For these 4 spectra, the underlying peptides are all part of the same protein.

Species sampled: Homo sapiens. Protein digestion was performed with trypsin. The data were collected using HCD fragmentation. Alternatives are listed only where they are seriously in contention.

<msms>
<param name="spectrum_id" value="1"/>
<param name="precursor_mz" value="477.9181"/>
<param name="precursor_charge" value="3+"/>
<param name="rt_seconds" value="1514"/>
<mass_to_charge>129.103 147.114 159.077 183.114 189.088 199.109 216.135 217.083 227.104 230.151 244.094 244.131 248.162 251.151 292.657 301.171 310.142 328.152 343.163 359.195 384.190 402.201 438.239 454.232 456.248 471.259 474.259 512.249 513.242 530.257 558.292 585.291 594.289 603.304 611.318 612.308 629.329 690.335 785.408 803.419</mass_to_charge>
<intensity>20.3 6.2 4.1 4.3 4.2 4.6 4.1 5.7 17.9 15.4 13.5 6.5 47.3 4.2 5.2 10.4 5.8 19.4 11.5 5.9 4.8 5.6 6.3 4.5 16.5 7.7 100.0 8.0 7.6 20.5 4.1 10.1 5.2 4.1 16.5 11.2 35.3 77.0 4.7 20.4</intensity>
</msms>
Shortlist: {"ASKDQVLSEPETK": "99%"}
Annotation:
* 147.11 = y1
* 248.16 = y2
* 474.26 = y4
* 603.30 = y5
* 690.34 = y6
* 803.42 = y7
* 159.08 = b2
* 402.20 = b4
* 530.26 = b5
* 629.33 = b6
* 129.10 = y1-H2O
* 230.15 = y2-H2O
* 359.20 = y3-H2O
* 456.25 = y4-H2O
* 585.29 = y5-H2O
* 785.41 = y7-H2O
* 384.19 = b4-H2O
* 512.25 = b5-H2O
* 611.32 = b6-H2O
* 612.31 = b6-NH3
* 189.09 = int. SE-CO
* 199.11 = int. EP-CO
* 216.14 = int. SK
* 217.08 = int. SE
* 227.10 = int. EP
* 244.09 = int. DQ
* 244.13 = int. KD
* 310.14 = int. PET-H2O
* 328.15 = int. PET
* 343.16 = int. DQV
* 471.26 = int. KDQV

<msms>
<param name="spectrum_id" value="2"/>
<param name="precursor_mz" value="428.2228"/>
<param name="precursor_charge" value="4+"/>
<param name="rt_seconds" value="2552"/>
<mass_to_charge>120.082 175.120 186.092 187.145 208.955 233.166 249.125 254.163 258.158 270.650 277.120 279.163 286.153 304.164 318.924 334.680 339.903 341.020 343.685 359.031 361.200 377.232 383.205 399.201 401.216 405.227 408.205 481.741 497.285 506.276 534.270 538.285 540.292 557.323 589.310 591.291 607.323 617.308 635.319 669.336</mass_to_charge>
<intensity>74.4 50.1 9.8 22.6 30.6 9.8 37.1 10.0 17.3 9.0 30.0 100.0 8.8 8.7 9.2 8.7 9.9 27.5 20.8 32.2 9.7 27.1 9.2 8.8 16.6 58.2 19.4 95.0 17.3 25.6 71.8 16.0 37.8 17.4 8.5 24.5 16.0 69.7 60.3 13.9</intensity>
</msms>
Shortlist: {"RTFETIFEEPRER": "99%"}
Annotation:
* 175.12 = y1
* 304.16 = y2
* 557.32 = y4
* 279.16 = y4++
* 343.69 = y5++
* 408.21 = y6++
* 481.74 = y7++
* 538.29 = y8++
* 258.16 = b2
* 405.23 = b3
* 534.27 = b4
* 635.32 = b5
* 286.15 = y2-H2O
* 540.29 = y4-NH3
* 270.65 = y4-NH3++
* 669.34 = y5-NH3
* 334.68 = y5-H2O++
* 399.20 = y6-H2O++
* 617.31 = b5-H2O
* 377.23 = a3
* 506.28 = a4
* 607.32 = a5
* 249.13 = int. TF
* 254.16 = int. PR
* 277.12 = int. FE
* 383.21 = int. EPR
* 120.08 = immonium F

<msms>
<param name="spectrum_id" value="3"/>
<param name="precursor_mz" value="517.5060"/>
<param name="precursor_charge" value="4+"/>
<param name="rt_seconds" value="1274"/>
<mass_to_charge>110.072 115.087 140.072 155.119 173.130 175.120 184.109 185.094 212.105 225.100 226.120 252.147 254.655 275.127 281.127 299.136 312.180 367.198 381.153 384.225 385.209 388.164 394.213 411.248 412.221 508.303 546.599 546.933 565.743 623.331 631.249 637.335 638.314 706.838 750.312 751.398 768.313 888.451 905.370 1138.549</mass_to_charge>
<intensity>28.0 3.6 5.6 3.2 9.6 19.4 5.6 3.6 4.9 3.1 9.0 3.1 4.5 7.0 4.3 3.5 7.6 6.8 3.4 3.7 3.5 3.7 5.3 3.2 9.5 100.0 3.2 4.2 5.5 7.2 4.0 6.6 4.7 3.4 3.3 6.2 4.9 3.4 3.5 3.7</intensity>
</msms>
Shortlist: {"QTSIPQHHSYHQDPVHR": "99%"}
Annotation:
* 175.12 = y1
* 312.18 = y2
* 411.25 = y3
* 508.30 = y4
* 254.66 = y4++
* 623.33 = y5
* 751.40 = y6
* 888.45 = y7
* 1138.55 = y9
* 638.31 = y10++
* 706.84 = y11++
* 546.60 = y13+++
* 212.11 = b2-H2O
* 299.14 = b3-H2O
* 412.22 = b4-H2O
* 637.34 = b6-H2O
* 225.10 = int. HS
* 226.12 = int. PQ
* 275.13 = int. HH
* 381.15 = int. HQD
* 388.16 = int. HSY
* 110.07 = immonium H
* 546.93 = y13+++ isotope

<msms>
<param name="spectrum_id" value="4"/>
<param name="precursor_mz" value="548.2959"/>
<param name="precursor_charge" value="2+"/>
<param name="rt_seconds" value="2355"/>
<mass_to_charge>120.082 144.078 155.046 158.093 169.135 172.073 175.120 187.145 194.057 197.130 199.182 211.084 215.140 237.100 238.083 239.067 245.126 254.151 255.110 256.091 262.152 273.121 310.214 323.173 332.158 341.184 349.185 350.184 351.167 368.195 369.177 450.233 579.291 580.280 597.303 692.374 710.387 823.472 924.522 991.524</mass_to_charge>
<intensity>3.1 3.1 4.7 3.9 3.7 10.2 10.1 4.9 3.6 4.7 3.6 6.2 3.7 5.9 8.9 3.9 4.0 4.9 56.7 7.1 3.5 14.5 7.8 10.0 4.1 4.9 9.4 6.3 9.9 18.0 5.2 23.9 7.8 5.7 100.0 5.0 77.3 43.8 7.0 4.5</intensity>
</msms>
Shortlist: {"NGTLIFTSSR": "99%"}
Annotation:
* 175.12 = y1
* 262.15 = y2
* 349.19 = y3
* 450.23 = y4
* 597.30 = y5
* 710.39 = y6
* 823.47 = y7
* 924.52 = y8
* 172.07 = b2
* 273.12 = b3
* 158.09 = y1-NH3
* 332.16 = y3-NH3
* 579.29 = y5-H2O
* 580.28 = y5-NH3
* 692.37 = y6-H2O
* 155.05 = b2-NH3
* 255.11 = b3-H2O
* 256.09 = b3-NH3
* 368.20 = b4-H2O
* 369.18 = b4-NH3
* 144.08 = a2
* 245.13 = a3
* 187.15 = int. TL-CO
* 197.13 = int. TL-H2O
* 215.14 = int. TL
* 120.08 = immonium F

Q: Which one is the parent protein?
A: Proline-rich protein 14 (PRR14, Q9BWN1).

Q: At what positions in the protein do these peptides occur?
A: QTSIPQHHSYHQDPVHR (72-88), ASKDQVLSEPETK (426-438), RTFETIFEEPRER (493-505), NGTLIFTSSR (506-515).

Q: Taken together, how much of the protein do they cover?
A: 9% of the sequence (53 out of 585 residues).